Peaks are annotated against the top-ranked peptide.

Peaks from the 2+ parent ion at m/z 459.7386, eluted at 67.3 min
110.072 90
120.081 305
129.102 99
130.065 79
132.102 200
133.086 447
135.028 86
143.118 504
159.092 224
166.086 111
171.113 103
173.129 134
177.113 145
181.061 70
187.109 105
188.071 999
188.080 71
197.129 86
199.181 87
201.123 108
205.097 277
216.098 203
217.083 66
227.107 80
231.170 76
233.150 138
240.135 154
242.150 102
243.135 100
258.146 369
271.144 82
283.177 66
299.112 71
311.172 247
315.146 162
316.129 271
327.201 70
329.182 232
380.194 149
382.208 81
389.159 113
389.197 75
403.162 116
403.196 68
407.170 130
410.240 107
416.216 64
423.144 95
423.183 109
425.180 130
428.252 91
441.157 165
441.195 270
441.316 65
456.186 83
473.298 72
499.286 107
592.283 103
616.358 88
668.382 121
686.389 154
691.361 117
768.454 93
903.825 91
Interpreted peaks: 143.118 a2; 258.146 b3; 205.097 y1; 316.129 y2-NH3; 311.172 b4-H2O; 329.182 b4; 159.092 imm W; 315.146 y2-H2O; 240.135 b3-H2O; 403.162 y3-NH3; 410.240 b5-H2O; 499.286 b6; 171.113 b2; 242.150 internal AVA; 428.252 b5
Plausible peptides:
- AVSAVASQW (99%)
Modified residues: none

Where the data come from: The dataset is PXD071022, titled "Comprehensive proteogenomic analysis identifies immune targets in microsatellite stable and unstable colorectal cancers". Sample origin: Homo sapiens. Conditions of this sample: material: primary tumor tissue (large intestine); clinical group: colorectal adenocarcinoma; extract: HLA class I peptides (W6/32 immunoprecipitation). No protease digestion was performed before the peptides were measured. MS instrument: Orbitrap Ascend.